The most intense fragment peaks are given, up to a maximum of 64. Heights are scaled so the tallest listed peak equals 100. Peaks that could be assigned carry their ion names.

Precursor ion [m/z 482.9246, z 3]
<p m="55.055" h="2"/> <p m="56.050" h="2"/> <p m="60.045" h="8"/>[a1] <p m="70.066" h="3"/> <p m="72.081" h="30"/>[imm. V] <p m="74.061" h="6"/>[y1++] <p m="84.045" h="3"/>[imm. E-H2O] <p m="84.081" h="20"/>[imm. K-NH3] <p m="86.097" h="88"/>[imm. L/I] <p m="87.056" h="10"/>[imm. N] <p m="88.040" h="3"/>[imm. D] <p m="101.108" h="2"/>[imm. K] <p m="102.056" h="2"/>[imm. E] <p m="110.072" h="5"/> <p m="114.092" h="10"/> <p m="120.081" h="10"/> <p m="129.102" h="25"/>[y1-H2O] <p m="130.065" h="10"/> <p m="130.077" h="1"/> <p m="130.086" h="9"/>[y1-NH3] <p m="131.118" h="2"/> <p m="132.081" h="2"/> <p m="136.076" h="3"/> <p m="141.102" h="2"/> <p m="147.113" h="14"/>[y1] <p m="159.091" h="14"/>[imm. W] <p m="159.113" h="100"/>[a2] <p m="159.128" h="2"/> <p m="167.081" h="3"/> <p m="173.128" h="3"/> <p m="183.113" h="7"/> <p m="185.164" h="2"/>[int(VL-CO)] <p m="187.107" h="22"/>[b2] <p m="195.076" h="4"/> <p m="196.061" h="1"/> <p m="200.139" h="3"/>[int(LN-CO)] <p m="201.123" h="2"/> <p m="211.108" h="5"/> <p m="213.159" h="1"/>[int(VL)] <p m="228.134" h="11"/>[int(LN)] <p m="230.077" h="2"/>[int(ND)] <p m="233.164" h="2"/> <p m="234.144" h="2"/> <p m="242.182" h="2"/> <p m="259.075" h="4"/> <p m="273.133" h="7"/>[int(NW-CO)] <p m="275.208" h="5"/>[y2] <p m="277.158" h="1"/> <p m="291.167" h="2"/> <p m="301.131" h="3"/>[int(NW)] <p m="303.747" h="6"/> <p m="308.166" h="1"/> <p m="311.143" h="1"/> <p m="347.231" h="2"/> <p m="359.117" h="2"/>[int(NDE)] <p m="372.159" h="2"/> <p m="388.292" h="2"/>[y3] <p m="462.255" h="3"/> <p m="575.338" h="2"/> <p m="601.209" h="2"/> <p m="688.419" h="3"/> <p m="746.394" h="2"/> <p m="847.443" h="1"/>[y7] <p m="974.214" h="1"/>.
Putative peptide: SVLNWTNDEIKK (confidence 99%)
Intensity explained: 77% | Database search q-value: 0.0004 | Measured neutral mass: 1445.752 Da

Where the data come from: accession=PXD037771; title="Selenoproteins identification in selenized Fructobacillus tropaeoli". Origin (species): Fructobacillus tropaeoli. Sample conditions: strain: CRL 2034; material: cell-free extract; medium: MRSf; time: 24 h growth; extract: size-exclusion chromatography selenium peak fraction, trypsin digest. The protease used was trypsin. The peptide ions were fragmented by HCD; the mass spectrometer was Q Exactive HF.